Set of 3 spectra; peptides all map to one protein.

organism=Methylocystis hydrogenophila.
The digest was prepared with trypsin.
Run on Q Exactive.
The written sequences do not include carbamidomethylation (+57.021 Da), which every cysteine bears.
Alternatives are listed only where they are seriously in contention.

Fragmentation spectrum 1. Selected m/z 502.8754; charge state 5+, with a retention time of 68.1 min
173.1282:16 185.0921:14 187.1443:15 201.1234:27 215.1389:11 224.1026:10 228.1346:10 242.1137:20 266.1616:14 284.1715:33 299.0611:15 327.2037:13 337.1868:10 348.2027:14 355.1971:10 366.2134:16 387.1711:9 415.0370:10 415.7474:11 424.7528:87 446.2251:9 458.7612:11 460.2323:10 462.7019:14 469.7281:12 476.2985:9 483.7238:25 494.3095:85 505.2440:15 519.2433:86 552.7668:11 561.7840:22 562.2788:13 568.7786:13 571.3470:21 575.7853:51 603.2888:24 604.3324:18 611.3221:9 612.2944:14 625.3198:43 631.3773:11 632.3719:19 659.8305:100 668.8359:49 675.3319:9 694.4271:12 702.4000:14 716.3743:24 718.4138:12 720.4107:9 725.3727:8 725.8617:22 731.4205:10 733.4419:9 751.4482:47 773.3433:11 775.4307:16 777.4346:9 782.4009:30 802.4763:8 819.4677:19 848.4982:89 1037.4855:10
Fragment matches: 659.83 = b13-H2O++, 848.50 = y8, 424.75 = y8++, 519.24 = b10++, 494.31 = y4, 575.79 = b11++, 668.84 = b13++, 751.45 = y7, 625.32 = b12++, 284.17 = y2, 782.40 = b15++, 201.12 = internal-SL, 483.72 = b9++, 716.37 = b14-H2O++, 242.11 = internal-PGS, 173.13 = internal-SL-CO, 187.14 = a2, 266.16 = y2-H2O, 348.20 = internal-PIH, 327.20 = internal-LNV, 694.43 = y6, 415.75 = y8-H2O++, 215.14 = b2, 228.13 = internal-LN, 224.10 = internal-PGS-H2O, 355.20 = internal-PGSI, 1037.49 = b10, 476.30 = y4-H2O, 446.23 = b13+++, 733.44 = y7-H2O, 725.37 = b14++
Suggested sequence: LTAYHEGGHALVSLNVPGSIPIHK
Reliability: 99%

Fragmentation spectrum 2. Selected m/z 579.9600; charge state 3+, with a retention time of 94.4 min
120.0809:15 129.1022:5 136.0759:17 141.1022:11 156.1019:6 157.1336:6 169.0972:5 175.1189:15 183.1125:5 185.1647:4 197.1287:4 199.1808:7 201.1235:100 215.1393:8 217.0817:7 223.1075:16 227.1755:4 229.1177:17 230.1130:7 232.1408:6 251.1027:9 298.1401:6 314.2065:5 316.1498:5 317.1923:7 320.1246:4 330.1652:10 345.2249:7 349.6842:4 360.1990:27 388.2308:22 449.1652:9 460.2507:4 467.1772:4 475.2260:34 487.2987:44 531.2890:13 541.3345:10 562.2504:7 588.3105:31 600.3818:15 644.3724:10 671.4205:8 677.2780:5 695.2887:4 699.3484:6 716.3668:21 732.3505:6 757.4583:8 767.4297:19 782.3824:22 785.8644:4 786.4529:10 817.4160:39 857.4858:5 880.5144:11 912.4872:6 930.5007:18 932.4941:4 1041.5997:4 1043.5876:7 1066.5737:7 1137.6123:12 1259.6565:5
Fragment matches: 201.12 = a2, 817.42 = y7, 475.23 = y4, 588.31 = y5, 360.20 = y3, 716.37 = y6, 930.50 = y8, 229.12 = b2, 136.08 = immonium Y, 223.11 = internal-SY-CO, 175.12 = y1, 330.17 = internal-SEL, 251.10 = internal-SY, 215.14 = internal-LT, 230.11 = internal-TQ, 217.08 = internal-SE, 199.18 = internal-LL-CO, 1043.59 = y9, 232.14 = y2, 912.49 = y8-H2O, 298.14 = b3-H2O, 699.35 = y6-NH3, 316.15 = b3, 1259.66 = y11, 677.28 = b6-H2O, 227.18 = internal-LL, 467.18 = internal-SYSE, 197.13 = internal-LT-H2O, 349.68 = y6-H2O++, 695.29 = b6
Suggested sequence: DISYSELLTQIDQGR
Reliability: 99%
Further peaks fit a co-eluting peptide: GALGTAAGVAGGVLLADGIR (3+, m/z 580.33): 345.22 = y3, 460.25 = y4, 531.29 = y5, 644.37 = y6, 757.46 = y7, 1041.60 = y11

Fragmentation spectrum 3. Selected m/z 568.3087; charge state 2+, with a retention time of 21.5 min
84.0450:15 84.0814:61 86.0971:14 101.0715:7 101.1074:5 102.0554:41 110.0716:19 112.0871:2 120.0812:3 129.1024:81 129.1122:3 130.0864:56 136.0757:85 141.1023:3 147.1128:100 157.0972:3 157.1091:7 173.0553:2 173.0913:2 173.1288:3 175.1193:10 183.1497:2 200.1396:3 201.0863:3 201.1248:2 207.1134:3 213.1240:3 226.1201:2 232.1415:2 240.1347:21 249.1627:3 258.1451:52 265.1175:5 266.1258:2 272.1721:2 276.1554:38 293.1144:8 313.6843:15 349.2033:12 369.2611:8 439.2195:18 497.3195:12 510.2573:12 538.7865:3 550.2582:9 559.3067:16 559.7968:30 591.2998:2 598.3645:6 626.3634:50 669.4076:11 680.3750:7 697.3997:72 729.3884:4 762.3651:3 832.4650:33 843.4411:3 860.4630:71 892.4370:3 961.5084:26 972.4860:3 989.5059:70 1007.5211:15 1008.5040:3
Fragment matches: 147.11 = y1, 136.08 = immonium Y, 129.10 = y1-H2O, 697.40 = b6, 860.46 = b7, 989.51 = b8, 84.08 = immonium K-NH3, 130.09 = y1-NH3, 258.15 = y2-H2O, 626.36 = b5, 102.06 = immonium E, 276.16 = y2, 832.47 = a7, 559.80 = parent-NH3++, 961.51 = y8-H2O, 439.22 = y3, 559.31 = parent-H2O++, 313.68 = b5++, 84.05 = immonium E-H2O, 86.10 = immonium L/I, 497.32 = b4, 510.26 = y4, 349.20 = b6++, 669.41 = a6, 293.11 = internal-YE, 369.26 = b3, 680.38 = b6-NH3, 101.07 = immonium Q, 598.36 = a5, 265.12 = internal-YE-CO, 101.11 = immonium K, 972.49 = b8-NH3, 129.11 = a1, 201.09 = internal-EA, 843.44 = b7-NH3, 249.16 = b4++, 173.09 = internal-EA-CO, 112.09 = immonium R-NH3
Suggested sequence: RLVQEAYEK
Reliability: 99%

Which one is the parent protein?
ATP-dependent zinc metalloprotease FtsH (ftsH, A0A3G8M756, Methylocystis rosea).

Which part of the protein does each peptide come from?
DISYSELLTQIDQGR (36-50), LTAYHEGGHALVSLNVPGSIPIHK (414-437), RLVQEAYEK (555-563).

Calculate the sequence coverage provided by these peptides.
The peptides include 48 of the 637 residues of the protein (8%).